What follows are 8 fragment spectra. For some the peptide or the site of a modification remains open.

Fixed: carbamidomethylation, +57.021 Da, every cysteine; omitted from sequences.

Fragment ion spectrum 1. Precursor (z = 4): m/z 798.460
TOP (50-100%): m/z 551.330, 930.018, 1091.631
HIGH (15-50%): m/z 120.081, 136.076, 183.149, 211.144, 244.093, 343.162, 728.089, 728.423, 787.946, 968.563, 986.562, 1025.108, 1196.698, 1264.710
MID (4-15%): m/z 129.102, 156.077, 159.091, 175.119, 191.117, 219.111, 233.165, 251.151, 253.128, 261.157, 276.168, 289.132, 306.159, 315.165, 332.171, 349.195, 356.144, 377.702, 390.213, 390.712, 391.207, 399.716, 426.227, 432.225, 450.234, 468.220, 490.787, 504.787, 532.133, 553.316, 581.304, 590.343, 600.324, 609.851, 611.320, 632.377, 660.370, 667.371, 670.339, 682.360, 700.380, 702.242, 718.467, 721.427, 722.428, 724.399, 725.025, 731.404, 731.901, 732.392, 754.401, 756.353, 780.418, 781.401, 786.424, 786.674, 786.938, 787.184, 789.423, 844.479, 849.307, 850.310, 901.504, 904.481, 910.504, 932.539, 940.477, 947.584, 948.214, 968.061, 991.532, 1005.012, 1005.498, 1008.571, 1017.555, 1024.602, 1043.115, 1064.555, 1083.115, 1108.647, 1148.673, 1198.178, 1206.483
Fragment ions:
| m/z | ion |
|---|---|
| 175.119 | y1 +R |
| 306.159 | y2 +M |
| 1064.555 | y10 |
| 667.371 | y12++ +LR |
| 731.404 | y13++ +Q |
| 787.946 | y14++ +L |
| 844.479 | y15++ +L |
| 901.504 | y16++ +N |
| 930.018 | y17++ +G |
| 986.562 | y18++ +L |
| 1091.631 | y20++ +PL |
| 728.089 | y20+++ |
| 1196.698 | y22++ +PL |
| 289.132 | y2-NH3 |
| 1083.115 | y20-NH3++ |
| 332.171 | b3-H2O |
| 781.401 | b8-H2O |
| 391.207 | b8-H2O++ |
| 991.532 | b10-H2O |
| 450.234 | internal PPGPT |
| 136.076 | Imm-Y |
| 728.423 | y20+++ isotope |
| 731.901 | y13++ isotope |
Sequence: [Acetyl]-GHLPPGPTPLPLLGNLLQLRPGALYSGLMR 0.90
Protein: Cytochrome P450 2S1 (CYP2S1, Q96SQ9); Location: 30-59

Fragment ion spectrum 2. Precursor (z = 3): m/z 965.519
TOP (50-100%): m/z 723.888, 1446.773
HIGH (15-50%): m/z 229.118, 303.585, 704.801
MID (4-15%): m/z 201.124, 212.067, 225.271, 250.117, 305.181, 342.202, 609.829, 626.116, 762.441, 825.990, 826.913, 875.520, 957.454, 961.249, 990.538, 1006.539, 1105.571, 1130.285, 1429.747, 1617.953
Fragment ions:
| m/z | ion |
|---|---|
| 875.520 | y7 |
Sequence: DRGKMVSLFCGIIAPM[Oxidation]LNPLIYTLR 0.55 or [Acetyl]-WTFQRTSRRWSRVDDLYTLLPR 0.05

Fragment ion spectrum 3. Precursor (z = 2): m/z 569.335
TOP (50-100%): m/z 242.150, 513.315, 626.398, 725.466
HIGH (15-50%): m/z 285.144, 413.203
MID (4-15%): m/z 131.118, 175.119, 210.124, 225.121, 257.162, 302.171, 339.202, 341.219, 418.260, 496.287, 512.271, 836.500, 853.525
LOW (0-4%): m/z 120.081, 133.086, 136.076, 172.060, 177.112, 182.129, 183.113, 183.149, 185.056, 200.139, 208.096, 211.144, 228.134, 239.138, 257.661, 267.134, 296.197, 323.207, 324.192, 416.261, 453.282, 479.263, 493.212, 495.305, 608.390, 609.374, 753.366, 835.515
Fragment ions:
| m/z | ion |
|---|---|
| 175.119 | y1 +R |
| 416.261 | y3 +LQ |
| 513.315 | y4 +P |
| 257.162 | y4++ |
| 626.398 | y5 +I |
| 725.466 | y6 +V |
| 853.525 | y7 +Q |
| 172.060 | b1 +[Acetyl]-E |
| 285.144 | b2 +I |
| 413.203 | b3 +Q |
| 512.271 | b4 +V |
| 495.305 | y4-H2O |
| 496.287 | y4-NH3 |
| 609.374 | y5-NH3 |
| 836.500 | y7-NH3 |
| 267.134 | b2-H2O |
| 183.149 | internal IP-CO |
| 200.139 | internal QV-CO |
| 211.144 | internal IP |
| 228.134 | internal QV |
| 242.150 | internal IQ |
| 339.202 | internal PLQ |
| 341.219 | internal IQV |
Sequence: [Acetyl]-EIQVIPLQR 0.99
Protein: Inositol monophosphatase 1 (IMPA1, P29218); Location: 265-273

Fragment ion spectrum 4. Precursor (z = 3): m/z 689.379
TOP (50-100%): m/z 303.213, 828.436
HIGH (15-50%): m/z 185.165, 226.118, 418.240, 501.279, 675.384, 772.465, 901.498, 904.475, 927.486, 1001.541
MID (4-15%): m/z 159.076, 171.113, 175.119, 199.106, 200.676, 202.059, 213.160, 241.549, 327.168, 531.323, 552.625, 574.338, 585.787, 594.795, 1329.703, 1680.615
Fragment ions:
| m/z | ion |
|---|---|
| 175.119 | y1 +R |
| 303.213 | y2 +K |
| 418.240 | y3 +N[Deamidated] |
| 531.323 | y4 +L |
| 772.465 | y7 +GAL |
| 901.498 | y8 +E |
| 1329.703 | y12 |
| 828.436 | y15++ +PQT |
| 927.486 | y17++ +PT |
| 213.160 | b2 +VL |
| 185.165 | a2 |
| 171.113 | internal PT-CO |
| 199.106 | internal PT |
| 226.118 | internal PQ |
| 327.168 | internal TPQ |
Sequence: VLPTPQTQATQEGALLN[Deamidated]KR 0.99
Protein: Protein 4.2 (EPB42, P16452); Location: 227-245

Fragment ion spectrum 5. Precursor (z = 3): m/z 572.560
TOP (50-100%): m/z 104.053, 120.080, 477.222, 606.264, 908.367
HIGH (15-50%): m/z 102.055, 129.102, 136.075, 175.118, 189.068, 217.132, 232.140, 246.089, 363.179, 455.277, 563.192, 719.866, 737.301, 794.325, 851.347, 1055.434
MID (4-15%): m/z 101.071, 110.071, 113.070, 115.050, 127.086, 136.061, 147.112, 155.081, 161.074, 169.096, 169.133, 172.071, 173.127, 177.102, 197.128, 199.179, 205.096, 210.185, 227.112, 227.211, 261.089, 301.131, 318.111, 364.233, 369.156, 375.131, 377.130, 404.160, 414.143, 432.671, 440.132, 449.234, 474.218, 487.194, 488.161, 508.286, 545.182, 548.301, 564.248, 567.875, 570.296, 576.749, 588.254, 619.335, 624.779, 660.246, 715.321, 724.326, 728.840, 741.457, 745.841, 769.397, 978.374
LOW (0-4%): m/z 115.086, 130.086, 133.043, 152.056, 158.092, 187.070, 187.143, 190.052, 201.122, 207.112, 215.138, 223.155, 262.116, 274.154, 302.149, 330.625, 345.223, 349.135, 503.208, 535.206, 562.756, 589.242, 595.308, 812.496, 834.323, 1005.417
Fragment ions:
| m/z | ion |
|---|---|
| 175.118 | y1 +R |
| 232.140 | y2 +G |
| 363.179 | y3 +M |
| 477.222 | y4 +N |
| 606.264 | y5 +E |
| 737.301 | y6 +M |
| 369.156 | y6++ |
| 794.325 | y7 +G |
| 851.347 | y8 +G |
| 908.367 | y9 +G |
| 1055.434 | y10 +F |
| 576.749 | y11++ +P |
| 189.068 | b2 +MG |
| 246.089 | b3 +G |
| 377.130 | b4 +M |
| 563.192 | b6 +EG |
| 660.246 | b7 +P |
| 978.374 | b11 |
| 158.092 | y1-NH3 |
| 588.254 | y5-H2O |
| 589.242 | y5-NH3 |
| 834.323 | y8-NH3 |
| 488.161 | b5-H2O |
| 545.182 | b6-H2O |
| 161.074 | a2 |
| 349.135 | a4 |
| 115.050 | internal GG |
| 127.086 | internal GP-CO |
| 155.081 | internal GP |
| 172.071 | internal GGG |
| 177.102 | internal FG-CO |
| 187.070 | internal EG |
| 205.096 | internal FG |
| 261.089 | internal ME |
| 262.116 | internal FGG |
| 302.149 | internal GPF |
| 318.111 | internal GME |
| 375.131 | internal MEN |
| 102.055 | Imm-E |
| 104.053 | Imm-M |
| 120.080 | Imm-F |
Sequence: MGGMEGPFGGGMENMGR picked at isotope +1 0.90
Protein: Heterogeneous nuclear ribonucleoprotein M (HNRNPM, P52272); Location: 346-362

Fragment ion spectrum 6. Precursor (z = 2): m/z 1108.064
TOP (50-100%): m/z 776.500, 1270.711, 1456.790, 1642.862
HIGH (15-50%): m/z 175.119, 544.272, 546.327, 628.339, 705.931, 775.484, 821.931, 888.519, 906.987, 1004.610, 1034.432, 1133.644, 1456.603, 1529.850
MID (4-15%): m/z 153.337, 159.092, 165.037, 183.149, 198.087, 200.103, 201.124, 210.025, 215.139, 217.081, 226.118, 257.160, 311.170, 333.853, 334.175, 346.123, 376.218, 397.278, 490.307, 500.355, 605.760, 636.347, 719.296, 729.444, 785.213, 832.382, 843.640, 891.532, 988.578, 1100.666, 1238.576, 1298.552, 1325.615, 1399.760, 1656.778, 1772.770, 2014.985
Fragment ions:
| m/z | ion |
|---|---|
| 175.119 | y1 +R |
| 500.355 | y4 +LLV |
| 776.500 | y6 +YI |
| 891.532 | y7 +D |
| 1004.610 | y8 +I |
| 1133.644 | y9 +E |
| 1270.711 | y10 +H |
| 1399.760 | y11 +E |
| 1456.790 | y12 +G |
| 1642.862 | y13 +W |
| 821.931 | y13++ |
| 906.987 | y15++ +GI |
| 200.103 | b2 +AQ |
| 605.760 | b11++ |
| 257.160 | y2-NH3 |
| 159.092 | Imm-W |
Sequence: AQSDGIWGEHEIDYILLVR picked at isotope +1 0.90
Protein: Isopentenyl-diphosphate Delta-isomerase 1 (IDI1, Q13907); Location: 138-156

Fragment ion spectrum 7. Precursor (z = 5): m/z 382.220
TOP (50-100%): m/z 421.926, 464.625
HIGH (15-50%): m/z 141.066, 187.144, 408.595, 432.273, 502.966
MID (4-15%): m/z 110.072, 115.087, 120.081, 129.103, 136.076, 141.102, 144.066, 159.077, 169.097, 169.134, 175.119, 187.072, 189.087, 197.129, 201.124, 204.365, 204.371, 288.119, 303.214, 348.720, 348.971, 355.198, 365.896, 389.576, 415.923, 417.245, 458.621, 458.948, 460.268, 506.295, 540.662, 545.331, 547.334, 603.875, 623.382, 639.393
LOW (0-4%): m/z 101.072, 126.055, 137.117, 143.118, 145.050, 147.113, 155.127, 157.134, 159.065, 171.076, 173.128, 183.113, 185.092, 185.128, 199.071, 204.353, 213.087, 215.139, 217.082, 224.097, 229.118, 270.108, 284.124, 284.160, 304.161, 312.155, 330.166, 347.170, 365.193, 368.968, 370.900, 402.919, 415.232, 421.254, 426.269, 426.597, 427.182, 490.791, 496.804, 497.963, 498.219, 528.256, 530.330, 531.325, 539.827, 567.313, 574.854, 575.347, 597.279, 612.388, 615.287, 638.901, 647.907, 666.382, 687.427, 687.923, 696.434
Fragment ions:
| m/z | ion |
|---|---|
| 147.113 | y1 +K |
| 303.214 | y2 +R |
| 531.325 | y4 +LD |
| 687.427 | y5 +R |
| 421.254 | y7++ +PG |
| 370.900 | y9+++ +LR |
| 612.388 | y10++ +L |
| 408.595 | y10+++ |
| 647.907 | y11++ +A |
| 432.273 | y11+++ |
| 696.434 | y12++ +P |
| 464.625 | y12+++ |
| 502.966 | y13+++ +D |
| 540.662 | y14+++ +L |
| 187.072 | b2 +AD |
| 288.119 | b3 +T |
| 129.103 | y1-H2O |
| 490.791 | y8-NH3++ |
| 547.334 | y9-NH3++ |
| 603.875 | y10-NH3++ |
| 638.901 | y11-H2O++ |
| 639.393 | y11-NH3++ |
| 687.923 | y12-NH3++ |
| 270.108 | b3-H2O |
| 498.219 | b5-H2O |
| 159.077 | a2 |
| 284.124 | internal DPA |
| 312.155 | internal DTL-H2O |
| 330.166 | internal DTL |
Sequence: ADTLDPALLRPGRLDRK 0.90
Protein: 26S proteasome regulatory subunit 6B (PSMC4, P43686); Location: 314-330

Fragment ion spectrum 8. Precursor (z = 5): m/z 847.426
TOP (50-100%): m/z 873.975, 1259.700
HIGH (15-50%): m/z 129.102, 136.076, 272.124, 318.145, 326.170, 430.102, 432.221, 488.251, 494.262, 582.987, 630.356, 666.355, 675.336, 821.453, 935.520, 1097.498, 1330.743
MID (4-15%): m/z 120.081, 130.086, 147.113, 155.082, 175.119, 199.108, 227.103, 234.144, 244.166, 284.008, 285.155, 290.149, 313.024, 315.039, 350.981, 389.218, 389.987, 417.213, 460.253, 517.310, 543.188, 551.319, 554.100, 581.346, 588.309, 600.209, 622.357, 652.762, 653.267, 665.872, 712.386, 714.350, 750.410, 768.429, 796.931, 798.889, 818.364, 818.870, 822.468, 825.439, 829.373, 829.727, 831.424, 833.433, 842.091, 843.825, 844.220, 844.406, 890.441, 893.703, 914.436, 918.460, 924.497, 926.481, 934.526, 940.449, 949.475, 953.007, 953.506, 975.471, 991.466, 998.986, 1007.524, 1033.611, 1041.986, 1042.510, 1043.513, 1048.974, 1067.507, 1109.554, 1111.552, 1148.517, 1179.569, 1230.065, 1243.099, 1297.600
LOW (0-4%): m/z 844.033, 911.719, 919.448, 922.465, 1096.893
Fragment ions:
| m/z | ion |
|---|---|
| 147.113 | y1 +K |
| 234.144 | y2 +S |
| 199.108 | y3++ +Y |
| 494.262 | y4 +P |
| 622.357 | y5 +K |
| 750.410 | y6 +Q |
| 821.453 | y7 +A |
| 934.526 | y8 +L |
| 1033.611 | y9 +V |
| 517.310 | y9++ |
| 1259.700 | y11 +PE |
| 630.356 | y11++ |
| 1330.743 | y12 +A |
| 665.872 | y12++ |
| 796.931 | y14++ +YV |
| 825.439 | y15++ +G |
| 873.975 | y16++ +P |
| 582.987 | y16+++ |
| 924.497 | y17++ +T |
| 953.007 | y18++ +G |
| 998.986 | b18++ |
| 129.102 | y1-H2O |
| 130.086 | y1-NH3 |
| 675.336 | b12-NH3++ |
| 843.825 | precursor-H2O^5 |
| 155.082 | internal PG |
| 227.103 | internal PE |
| 285.155 | internal NGI |
| 318.145 | internal PGY |
| 326.170 | internal PEV |
| 389.218 | internal KPY |
| 417.213 | internal PGYV |
| 488.251 | internal PGYVA |
| 120.081 | Imm-F |
| 136.076 | Imm-Y |
| 844.033 | precursor-H2O^5 isotope |
| 953.506 | y18++ isotope |
Sequence: IMITDFGLSKMEQNGIMSTACGTPGYVAPEVLAQKPYSK 0.90
Protein: Calcium/calmodulin-dependent protein kinase type 1G (CAMK1G, Q96NX5); Location: 160-198

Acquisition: Sample source (organism): Homo sapiens. Proteolytic enzyme: trypsin. Method used for fragmentation: HCD.